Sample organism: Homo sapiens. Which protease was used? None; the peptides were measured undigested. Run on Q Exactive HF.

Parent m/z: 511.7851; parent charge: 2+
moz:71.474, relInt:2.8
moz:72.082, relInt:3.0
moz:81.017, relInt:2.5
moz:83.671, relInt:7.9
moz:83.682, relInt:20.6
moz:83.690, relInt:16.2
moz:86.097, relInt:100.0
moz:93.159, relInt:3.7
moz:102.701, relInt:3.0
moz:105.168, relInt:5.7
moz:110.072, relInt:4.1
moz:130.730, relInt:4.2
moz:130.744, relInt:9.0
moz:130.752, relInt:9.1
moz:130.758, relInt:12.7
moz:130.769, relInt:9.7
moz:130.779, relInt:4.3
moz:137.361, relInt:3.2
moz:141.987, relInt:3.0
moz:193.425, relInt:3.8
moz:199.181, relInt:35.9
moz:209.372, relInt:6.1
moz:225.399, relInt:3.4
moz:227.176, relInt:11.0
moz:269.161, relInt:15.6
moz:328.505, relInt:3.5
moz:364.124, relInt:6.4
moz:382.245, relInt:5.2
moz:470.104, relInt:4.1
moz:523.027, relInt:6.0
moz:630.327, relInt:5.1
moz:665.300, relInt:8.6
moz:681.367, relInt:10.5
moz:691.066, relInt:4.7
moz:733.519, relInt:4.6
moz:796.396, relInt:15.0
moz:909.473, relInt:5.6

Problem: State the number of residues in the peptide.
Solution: Residue count: 9.

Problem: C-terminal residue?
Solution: Leucine or isoleucine, i.e. L/I.

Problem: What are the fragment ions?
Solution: y2 269.161, y3 382.245, y6 681.367, y7 796.396, y8 909.473, b2 227.176, a2 199.181, L/I immonium 86.097, H immonium 110.072

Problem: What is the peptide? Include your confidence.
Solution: ILDGNQLHI
Chance of being right: 99%

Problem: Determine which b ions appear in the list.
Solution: b2.

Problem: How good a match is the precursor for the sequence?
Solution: The calculated value is m/z 511.7851, and the resulting error is 0.0 ppm.